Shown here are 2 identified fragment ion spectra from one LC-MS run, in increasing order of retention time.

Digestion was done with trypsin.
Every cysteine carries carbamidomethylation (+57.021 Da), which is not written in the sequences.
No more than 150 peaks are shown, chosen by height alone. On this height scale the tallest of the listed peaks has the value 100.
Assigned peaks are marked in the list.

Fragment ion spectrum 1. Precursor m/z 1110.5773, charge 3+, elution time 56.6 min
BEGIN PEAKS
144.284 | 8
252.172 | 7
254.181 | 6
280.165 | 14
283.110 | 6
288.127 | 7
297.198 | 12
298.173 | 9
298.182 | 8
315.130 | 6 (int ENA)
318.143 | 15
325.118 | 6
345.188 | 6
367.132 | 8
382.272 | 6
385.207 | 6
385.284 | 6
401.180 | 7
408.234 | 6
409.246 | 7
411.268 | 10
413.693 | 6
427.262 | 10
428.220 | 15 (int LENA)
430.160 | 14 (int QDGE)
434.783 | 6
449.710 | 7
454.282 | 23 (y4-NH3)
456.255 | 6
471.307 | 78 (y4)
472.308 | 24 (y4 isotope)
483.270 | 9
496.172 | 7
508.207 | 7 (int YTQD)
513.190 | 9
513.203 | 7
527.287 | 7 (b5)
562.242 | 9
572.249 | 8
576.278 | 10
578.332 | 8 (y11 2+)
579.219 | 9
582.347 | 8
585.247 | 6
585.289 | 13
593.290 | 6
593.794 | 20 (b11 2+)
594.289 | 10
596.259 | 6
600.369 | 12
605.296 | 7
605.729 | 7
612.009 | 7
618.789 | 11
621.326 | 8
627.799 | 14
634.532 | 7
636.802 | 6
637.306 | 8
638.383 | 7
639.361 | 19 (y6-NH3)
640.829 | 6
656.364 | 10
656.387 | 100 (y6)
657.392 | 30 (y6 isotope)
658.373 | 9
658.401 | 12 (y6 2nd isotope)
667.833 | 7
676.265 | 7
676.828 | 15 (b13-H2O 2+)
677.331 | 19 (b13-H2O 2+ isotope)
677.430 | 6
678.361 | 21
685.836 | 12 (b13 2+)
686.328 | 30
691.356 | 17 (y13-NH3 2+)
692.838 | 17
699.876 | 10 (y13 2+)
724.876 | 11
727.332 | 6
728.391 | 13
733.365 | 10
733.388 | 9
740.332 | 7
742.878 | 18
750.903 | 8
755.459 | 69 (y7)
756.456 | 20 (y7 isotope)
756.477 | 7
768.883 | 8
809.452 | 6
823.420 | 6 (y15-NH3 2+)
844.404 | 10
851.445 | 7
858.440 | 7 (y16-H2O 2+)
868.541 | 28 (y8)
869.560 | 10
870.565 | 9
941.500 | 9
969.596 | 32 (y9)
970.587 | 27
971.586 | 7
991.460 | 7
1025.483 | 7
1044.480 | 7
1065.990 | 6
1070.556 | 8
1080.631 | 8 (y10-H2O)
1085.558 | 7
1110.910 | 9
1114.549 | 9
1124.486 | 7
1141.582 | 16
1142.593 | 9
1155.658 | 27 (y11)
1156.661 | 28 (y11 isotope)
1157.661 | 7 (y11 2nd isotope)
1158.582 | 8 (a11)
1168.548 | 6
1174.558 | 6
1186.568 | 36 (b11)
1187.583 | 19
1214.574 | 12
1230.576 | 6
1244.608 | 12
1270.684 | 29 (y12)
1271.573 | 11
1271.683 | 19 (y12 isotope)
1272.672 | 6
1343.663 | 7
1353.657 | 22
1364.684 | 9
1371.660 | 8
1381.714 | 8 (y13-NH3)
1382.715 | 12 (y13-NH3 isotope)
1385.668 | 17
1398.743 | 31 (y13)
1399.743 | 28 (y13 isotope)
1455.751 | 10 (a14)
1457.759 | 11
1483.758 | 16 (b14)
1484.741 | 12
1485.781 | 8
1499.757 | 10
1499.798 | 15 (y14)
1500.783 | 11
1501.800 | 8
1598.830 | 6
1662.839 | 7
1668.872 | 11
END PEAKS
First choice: VLENAEGDRTTPSIIAYTQDGETLVGQPAKR
Match confidence: good
Modified residues: none
Precursor error: +6.1 ppm
Intensity explained: 46%
Measured neutral mass: 3328.710 Da
Order not shown by the fragments: V1-A5, E6-T11, P12-S13, I15-Y17, G21-E22, G26-Q27, P28-R31

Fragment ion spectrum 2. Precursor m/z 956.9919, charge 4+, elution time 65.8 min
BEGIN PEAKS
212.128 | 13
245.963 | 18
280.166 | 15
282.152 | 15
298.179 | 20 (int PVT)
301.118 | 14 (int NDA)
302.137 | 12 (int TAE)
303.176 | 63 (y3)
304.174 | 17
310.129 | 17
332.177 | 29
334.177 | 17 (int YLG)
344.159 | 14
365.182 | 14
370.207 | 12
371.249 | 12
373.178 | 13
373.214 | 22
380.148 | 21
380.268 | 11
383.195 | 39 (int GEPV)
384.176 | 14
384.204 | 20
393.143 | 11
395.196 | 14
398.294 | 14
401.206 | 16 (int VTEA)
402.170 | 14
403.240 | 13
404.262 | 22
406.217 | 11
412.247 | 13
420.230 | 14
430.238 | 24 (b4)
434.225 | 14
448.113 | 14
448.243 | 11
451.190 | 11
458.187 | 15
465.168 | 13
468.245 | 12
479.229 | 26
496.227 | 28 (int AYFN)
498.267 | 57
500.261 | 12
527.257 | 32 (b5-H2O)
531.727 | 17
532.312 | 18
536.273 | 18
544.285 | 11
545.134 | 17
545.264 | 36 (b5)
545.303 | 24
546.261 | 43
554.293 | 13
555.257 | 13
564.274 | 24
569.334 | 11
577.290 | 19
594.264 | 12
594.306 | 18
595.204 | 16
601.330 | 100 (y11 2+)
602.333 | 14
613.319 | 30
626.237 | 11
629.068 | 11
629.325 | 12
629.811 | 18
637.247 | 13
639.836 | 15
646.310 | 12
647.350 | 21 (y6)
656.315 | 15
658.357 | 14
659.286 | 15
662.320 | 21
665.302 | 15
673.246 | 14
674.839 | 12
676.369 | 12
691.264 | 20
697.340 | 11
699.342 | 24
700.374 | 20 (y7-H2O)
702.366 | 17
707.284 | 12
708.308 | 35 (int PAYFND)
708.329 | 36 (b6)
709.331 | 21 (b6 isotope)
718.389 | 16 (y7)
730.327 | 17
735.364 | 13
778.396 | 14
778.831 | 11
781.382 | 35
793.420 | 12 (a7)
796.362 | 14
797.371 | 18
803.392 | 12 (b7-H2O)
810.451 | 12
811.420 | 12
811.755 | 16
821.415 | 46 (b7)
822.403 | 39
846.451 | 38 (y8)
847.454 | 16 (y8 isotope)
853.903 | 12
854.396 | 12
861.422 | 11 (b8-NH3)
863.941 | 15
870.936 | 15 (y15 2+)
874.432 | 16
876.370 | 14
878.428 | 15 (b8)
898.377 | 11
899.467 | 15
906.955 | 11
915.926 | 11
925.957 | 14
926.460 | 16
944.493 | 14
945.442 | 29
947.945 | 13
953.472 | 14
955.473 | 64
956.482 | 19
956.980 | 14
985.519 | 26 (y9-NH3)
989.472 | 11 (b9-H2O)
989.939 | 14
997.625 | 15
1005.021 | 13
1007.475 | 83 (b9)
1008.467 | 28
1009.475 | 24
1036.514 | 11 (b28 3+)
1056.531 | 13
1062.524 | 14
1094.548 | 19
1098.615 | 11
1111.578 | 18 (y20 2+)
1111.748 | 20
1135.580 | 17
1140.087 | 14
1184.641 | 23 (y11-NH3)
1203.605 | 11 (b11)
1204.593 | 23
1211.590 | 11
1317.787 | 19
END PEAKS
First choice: KTAEDYLGEPVTEAVITVPAYFNDAQRQATKDAGR
Match confidence: good
Modified residues: none
Precursor error: +9.6 ppm
Intensity explained: 31%
Measured neutral mass: 3823.938 Da
Order not shown by the fragments: K1-E4, P10-V11, T12-V15, I16-A20, Y21-D24, A25-R27, T30-D32, A33-R35